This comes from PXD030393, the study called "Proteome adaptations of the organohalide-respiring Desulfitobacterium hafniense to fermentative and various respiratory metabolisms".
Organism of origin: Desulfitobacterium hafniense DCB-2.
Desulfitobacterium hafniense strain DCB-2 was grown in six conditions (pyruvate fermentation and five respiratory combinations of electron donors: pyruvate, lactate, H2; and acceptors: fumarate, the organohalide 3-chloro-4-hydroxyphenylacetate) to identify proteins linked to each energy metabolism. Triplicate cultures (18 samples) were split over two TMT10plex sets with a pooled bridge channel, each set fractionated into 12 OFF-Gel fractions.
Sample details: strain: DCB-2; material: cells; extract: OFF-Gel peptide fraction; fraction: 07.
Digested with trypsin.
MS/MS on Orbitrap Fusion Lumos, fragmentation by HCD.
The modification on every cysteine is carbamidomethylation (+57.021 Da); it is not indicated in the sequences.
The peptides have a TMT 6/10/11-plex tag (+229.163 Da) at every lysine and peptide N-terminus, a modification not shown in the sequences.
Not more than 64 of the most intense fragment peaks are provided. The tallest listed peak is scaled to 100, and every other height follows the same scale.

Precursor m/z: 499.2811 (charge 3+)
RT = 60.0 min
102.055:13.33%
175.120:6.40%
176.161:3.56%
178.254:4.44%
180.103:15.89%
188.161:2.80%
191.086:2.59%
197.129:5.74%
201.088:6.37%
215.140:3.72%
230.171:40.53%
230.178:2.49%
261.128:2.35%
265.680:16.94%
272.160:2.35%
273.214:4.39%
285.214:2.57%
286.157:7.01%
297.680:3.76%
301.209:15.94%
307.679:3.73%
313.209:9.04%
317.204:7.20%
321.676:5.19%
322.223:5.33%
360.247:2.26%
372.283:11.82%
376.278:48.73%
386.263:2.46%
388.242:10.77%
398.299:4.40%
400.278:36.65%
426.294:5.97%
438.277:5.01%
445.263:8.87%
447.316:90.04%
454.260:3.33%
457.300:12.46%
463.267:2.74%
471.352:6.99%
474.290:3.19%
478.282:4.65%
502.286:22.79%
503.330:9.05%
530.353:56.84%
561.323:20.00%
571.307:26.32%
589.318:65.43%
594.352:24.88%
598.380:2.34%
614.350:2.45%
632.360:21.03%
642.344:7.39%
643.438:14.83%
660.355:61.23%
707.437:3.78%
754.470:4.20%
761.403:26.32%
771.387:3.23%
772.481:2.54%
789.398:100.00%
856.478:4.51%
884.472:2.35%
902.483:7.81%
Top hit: SAGGSAQ[Deamidated]LM[Oxidation]AK [high]
Modifications: deamidation on Q7 and oxidation on M9
Formula: C57[13C]8H112N14[15N]2O21S
Monoisotopic mass: 1494.8118 Da
Precursor error: +6.5 ppm
Matched intensity: 75%
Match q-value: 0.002
Protein: Large ribosomal subunit protein uL2 (rplB, B8G1W9)
Protein positions: 157-167
Taxon: Desulfitobacterium hafniense
Precursor neutral mass: 1494.821 Da
Order not shown by the fragments: none
Ions assigned: b7 at 789.398; y2 at 447.316; b5 at 589.318; b6 at 660.355; y3-CH4SO at 530.353; y1 at 376.278; intact tag at 230.171; b5-H2O at 571.307; a7 at 761.403; y3 at 594.352; b4 at 502.286; a6 at 632.360; a5 at 561.323; y3-CH4SO^2 at 265.680; y4-CH4SO at 643.438; b2 at 388.242; b3 at 445.263; b8 at 902.483; b6-H2O at 642.344; b1 at 317.204; internal-AQ[Deamidated] at 201.088; y4 at 707.437; y3^2 at 297.680; y6^2 at 454.260; b7-H2O at 771.387; a4 at 474.290; y5-CH4SO at 772.481; internal-LM[Oxidation] at 261.128; b8-H2O at 884.472; a2 at 360.247